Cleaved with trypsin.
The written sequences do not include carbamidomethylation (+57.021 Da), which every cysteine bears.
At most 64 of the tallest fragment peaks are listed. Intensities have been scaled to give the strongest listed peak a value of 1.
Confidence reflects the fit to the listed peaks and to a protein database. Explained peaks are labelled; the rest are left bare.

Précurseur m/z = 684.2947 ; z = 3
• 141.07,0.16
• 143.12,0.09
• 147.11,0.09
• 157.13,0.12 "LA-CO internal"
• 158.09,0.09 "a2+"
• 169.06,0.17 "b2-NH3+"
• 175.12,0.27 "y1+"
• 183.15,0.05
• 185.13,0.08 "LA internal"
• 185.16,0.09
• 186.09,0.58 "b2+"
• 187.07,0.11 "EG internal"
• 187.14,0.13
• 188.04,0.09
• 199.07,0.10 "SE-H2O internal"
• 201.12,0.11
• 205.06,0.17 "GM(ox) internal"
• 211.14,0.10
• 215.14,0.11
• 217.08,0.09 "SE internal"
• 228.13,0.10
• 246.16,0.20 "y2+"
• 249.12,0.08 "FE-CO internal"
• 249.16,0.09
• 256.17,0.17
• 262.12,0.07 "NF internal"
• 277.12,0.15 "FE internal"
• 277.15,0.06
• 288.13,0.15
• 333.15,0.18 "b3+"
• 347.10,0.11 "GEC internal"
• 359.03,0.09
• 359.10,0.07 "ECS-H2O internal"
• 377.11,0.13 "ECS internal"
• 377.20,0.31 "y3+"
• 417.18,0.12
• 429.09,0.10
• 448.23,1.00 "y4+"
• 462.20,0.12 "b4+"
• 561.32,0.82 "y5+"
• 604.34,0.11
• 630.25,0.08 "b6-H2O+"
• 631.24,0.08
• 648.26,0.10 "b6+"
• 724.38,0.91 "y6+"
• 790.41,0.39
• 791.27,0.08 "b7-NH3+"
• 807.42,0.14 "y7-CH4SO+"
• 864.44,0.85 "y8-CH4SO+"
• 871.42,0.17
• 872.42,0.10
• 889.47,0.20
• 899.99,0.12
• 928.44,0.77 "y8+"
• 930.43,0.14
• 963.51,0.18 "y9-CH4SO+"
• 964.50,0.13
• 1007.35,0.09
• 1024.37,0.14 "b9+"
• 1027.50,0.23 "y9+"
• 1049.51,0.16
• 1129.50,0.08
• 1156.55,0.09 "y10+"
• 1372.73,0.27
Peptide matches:
* ANFEGECSEVGM(ox)YLAMAR (99%)
PTMs: oxidation on M12 | Calculated monoisotopic mass: 2049.8594 Da | Mass error: +1.4 ppm | Share of listed intensity explained: 69%